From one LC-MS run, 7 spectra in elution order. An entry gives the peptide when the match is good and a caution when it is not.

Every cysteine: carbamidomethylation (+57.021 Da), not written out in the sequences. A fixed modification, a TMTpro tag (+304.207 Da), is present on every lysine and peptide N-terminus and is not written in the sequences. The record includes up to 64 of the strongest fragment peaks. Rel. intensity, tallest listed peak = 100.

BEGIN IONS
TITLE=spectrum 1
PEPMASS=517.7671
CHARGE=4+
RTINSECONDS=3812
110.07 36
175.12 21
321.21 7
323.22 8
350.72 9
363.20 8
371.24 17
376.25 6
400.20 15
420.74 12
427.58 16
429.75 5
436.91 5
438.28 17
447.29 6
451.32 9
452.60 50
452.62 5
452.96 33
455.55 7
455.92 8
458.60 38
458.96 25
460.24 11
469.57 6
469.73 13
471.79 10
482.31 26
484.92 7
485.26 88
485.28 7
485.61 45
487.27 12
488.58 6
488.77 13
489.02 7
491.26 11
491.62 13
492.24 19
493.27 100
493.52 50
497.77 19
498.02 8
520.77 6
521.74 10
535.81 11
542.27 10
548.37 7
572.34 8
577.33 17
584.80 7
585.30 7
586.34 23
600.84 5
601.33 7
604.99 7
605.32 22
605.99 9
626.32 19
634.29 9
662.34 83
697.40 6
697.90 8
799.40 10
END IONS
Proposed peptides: {"GRLS(+79.97)LEQTHGLETSR": 0.90}
Observed mass: 2067.039 Da
Annotation:
110.07 → H immonium
175.12 → y1
350.72 → b4-H3PO4(2+)
363.20 → y3
400.20 → y7(2+)
469.57 → b9(3+)
471.79 → b6-H3PO4(2+)
488.58 → b10(3+)
492.24 → y4
493.27 → prec-H3PO4(4+)
493.52 → prec-H3PO4(4+) isotope
520.77 → b6(2+)
535.81 → b7-H3PO4(2+)
584.80 → b7(2+)
585.30 → b7(2+) isotope
586.34 → b8-H3PO4(2+)
605.32 → y5
626.32 → b8-H2O(2+)
662.34 → y6
799.40 → y7

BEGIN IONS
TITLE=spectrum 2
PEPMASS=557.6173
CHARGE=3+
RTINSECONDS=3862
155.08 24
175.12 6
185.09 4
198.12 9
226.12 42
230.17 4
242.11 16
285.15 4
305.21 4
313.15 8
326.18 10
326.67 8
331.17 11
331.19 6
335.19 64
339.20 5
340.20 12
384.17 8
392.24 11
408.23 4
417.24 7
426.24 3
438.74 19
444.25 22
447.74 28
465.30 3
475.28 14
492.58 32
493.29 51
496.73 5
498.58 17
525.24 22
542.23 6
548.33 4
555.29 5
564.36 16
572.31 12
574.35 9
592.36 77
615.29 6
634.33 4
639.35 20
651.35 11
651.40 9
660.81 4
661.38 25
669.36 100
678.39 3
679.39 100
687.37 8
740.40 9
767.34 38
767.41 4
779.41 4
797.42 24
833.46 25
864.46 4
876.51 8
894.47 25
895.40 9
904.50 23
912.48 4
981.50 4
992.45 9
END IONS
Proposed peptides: {"STVSPGAPQLSS(+79.97)R": 0.70, "STVSPGAPQLS(+79.97)SR": 0.25}
The site of the modification is ambiguous.
Observed mass: 1669.830 Da
Annotation for the first candidate:
155.08 → internal PG
175.12 → y1
185.09 → internal SP
198.12 → internal PQ-CO
226.12 → internal PQ
242.11 → internal SPG
305.21 → cleaved tag
313.15 → internal SPGA
331.17 → y3-H3PO4
335.19 → y6-H3PO4(2+)
339.20 → internal PQL
384.17 → y6(2+)
392.24 → b1
444.25 → y4-H3PO4
447.74 → y9-H3PO4(2+)
465.30 → a2
475.28 → b2-H2O
493.29 → b2
496.73 → y9(2+)
542.23 → y4
564.36 → a3
572.31 → y5-H3PO4
574.35 → b3-H2O
592.36 → b3
651.40 → a4
661.38 → b4-H2O
669.36 → y6-H3PO4
679.39 → b4
740.40 → y7-H3PO4
767.34 → y6
797.42 → y8-H3PO4
833.46 → b6
876.51 → a7
894.47 → y9-H3PO4
895.40 → y8
904.50 → b7
981.50 → y10-H3PO4
992.45 → y9

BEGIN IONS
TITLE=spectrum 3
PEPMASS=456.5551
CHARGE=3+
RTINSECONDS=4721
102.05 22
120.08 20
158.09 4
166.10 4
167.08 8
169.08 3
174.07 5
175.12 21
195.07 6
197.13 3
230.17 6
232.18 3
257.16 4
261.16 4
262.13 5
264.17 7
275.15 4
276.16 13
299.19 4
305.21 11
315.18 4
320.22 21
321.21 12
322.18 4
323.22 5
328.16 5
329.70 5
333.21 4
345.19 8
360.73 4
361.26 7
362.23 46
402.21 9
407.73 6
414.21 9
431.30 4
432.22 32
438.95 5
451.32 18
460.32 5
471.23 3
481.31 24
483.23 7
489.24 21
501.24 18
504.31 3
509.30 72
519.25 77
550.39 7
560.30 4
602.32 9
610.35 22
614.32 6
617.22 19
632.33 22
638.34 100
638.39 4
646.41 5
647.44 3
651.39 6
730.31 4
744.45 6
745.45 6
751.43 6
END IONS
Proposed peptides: {"GFELSSS(+79.97)TR": 0.85, "GFELSS(+79.97)STR": 0.10}
The site of the modification is ambiguous.
Observed mass: 1366.643 Da
Annotation for the first candidate:
102.05 → E immonium
120.08 → F immonium
158.09 → y1-NH3
175.12 → y1
276.16 → y2
305.21 → cleaved tag
345.19 → y3-H3PO4
362.23 → b1
432.22 → y4-H3PO4
481.31 → a2
509.30 → b2
519.25 → y5-H3PO4
610.35 → a3
617.22 → y5
632.33 → y6-H3PO4
638.34 → b3
730.31 → y6
751.43 → b4

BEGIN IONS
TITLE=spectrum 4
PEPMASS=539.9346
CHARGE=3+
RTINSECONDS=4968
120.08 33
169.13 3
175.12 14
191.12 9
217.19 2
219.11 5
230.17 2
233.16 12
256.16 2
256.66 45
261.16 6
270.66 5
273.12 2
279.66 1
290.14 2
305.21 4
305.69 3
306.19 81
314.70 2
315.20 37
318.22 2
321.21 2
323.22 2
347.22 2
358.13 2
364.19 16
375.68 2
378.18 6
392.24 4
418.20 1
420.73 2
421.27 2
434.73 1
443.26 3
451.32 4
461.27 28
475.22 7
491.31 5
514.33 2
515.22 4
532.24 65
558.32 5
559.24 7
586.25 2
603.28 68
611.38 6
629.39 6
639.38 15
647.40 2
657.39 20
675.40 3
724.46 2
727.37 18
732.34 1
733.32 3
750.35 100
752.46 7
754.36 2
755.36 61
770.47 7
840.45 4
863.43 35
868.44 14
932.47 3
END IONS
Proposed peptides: {"SS(+79.97)PVIFAGGQDR": 0.98}
Observed mass: 1616.782 Da
Annotation:
120.08 → F immonium
175.12 → y1
191.12 → internal FA-CO
219.11 → internal FA
233.16 → internal IF-CO
261.16 → internal IF
273.12 → y2-NH3
290.14 → y2
305.21 → cleaved tag
358.13 → internal GGQD
375.68 → y7(2+)
392.24 → b1
418.20 → y3
461.27 → b2-H3PO4
475.22 → y4
515.22 → y5-NH3
532.24 → y5
558.32 → b3-H3PO4
559.24 → b2
586.25 → y6-NH3
603.28 → y6
657.39 → b4-H3PO4
727.37 → a4
732.34 → y7-H2O
733.32 → y7-NH3
750.35 → y7
755.36 → b4
770.47 → b5-H3PO4
840.45 → a5
863.43 → y8
868.44 → b5

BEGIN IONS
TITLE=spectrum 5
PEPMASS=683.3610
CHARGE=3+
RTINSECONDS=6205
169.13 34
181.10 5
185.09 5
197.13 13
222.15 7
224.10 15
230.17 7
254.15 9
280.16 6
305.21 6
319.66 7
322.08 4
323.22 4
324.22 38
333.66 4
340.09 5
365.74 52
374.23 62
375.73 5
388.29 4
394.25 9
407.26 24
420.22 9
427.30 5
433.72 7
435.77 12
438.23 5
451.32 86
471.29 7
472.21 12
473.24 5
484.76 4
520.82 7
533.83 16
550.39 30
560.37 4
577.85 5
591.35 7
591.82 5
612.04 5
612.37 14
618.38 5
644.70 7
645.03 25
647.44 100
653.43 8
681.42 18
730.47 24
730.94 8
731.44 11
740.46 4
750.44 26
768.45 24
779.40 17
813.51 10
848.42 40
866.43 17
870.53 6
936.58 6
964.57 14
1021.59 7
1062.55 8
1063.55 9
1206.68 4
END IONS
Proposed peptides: {"S(+79.97)PPLSPVGTT(+79.97)PVK": 0.95}
Observed mass: 2047.061 Da
Annotation:
169.13 → internal PV-CO
185.09 → internal SP
197.13 → internal PV
254.15 → internal PVG
305.21 → cleaved tag
322.08 → internal GTT(+79.97)-H2O
324.22 → y3(2+)
340.09 → internal GTT(+79.97)
365.74 → y4-H3PO4(2+)
451.32 → y1
471.29 → b2-H3PO4
472.21 → b1
484.76 → y6-H2O(2+)
550.39 → y2
591.35 → internal PPLSPV
591.82 → y8(2+)
647.44 → y3
681.42 → b4-H3PO4
730.47 → y4-H3PO4
768.45 → b5-H3PO4
779.40 → b4
848.42 → b5-H2O
866.43 → b5
964.57 → b7-H3PO4
1021.59 → b8-H3PO4
1062.55 → b7
1063.55 → b7 isotope

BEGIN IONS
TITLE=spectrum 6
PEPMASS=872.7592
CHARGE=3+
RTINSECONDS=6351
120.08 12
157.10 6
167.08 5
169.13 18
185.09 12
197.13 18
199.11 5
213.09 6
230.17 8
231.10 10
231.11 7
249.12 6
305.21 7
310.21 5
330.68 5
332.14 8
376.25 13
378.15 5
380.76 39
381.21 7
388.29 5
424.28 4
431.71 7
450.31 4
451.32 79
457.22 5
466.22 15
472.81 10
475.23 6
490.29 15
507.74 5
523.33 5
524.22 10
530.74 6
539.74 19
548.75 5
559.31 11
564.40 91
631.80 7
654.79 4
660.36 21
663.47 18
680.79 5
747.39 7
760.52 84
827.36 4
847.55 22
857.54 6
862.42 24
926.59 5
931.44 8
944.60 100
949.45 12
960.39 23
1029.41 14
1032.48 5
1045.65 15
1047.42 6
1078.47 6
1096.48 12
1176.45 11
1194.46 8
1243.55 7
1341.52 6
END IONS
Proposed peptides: {"ANS(+79.97)TSDSM(+15.99)FTETPSPVLK": 0.90, "ANST(+79.97)SDSM(+15.99)FTETPSPVLK": 0.05}
The site of the modification is ambiguous.
Observed mass: 2615.256 Da
Annotation for the first candidate:
120.08 → F immonium
157.10 → internal PS-CO
167.08 → internal PS-H2O
169.13 → internal PV-CO
185.09 → internal PS
197.13 → internal PV
199.11 → internal TP
213.09 → internal TE-H2O
231.10 → internal TE
231.11 → internal FT-H2O
249.12 → internal FT
305.21 → cleaved tag
310.21 → internal PVL
332.14 → internal TET
376.25 → b1
380.76 → y4(2+)
381.21 → internal PSPV
424.28 → y5(2+)
451.32 → y1
472.81 → y6(2+)
490.29 → b2
523.33 → y7(2+)
559.31 → b3-H3PO4
564.40 → y2
660.36 → b4-H3PO4
663.47 → y3
747.39 → b5-H3PO4
760.52 → y4
827.36 → b5-H2O
847.55 → y5
862.42 → b6-H3PO4
926.59 → y6-H2O
944.60 → y6
949.45 → b7-H3PO4
960.39 → b6
1029.41 → b7-H2O
1045.65 → y7
1047.42 → b7
1096.48 → b8-H3PO4
1176.45 → b8-H2O
1194.46 → b8
1243.55 → b9-H3PO4
1341.52 → b9

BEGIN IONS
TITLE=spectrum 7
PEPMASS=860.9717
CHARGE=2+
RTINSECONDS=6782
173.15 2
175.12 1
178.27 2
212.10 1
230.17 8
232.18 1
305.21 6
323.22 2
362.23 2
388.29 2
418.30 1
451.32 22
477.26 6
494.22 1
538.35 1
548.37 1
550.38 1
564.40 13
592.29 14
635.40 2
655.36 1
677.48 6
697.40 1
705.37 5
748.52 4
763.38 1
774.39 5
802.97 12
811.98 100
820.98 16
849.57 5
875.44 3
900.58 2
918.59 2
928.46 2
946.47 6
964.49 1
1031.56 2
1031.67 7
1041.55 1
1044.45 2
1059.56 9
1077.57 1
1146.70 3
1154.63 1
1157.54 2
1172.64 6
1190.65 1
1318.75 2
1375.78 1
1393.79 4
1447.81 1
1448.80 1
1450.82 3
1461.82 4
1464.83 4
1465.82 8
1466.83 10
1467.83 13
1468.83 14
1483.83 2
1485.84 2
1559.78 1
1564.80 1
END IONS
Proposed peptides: {"GDDLS(+79.97)TAILK": 0.99}
Observed mass: 1719.929 Da
Annotation:
305.21 → cleaved tag
362.23 → b1
451.32 → y1
477.26 → b2
564.40 → y2
592.29 → b3
677.48 → y3
705.37 → b4
748.52 → y4
774.39 → b5-H3PO4
811.98 → prec-H3PO4(2+)
849.57 → y5
875.44 → b6-H3PO4
918.59 → y6-H3PO4
946.47 → b7-H3PO4
1031.67 → y7-H3PO4
1044.45 → b7
1059.56 → b8-H3PO4
1146.70 → y8-H3PO4
1157.54 → b8
1172.64 → b9-H3PO4

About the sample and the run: TMT-labelled peptides enriched for phosphopeptides (pS/pT/pY), fractionated, analysed by LC-MS with a 180 min gradient. Sample conditions: fraction: 6. Proteolysis was carried out with trypsin. The experiment used HCD for fragmentation.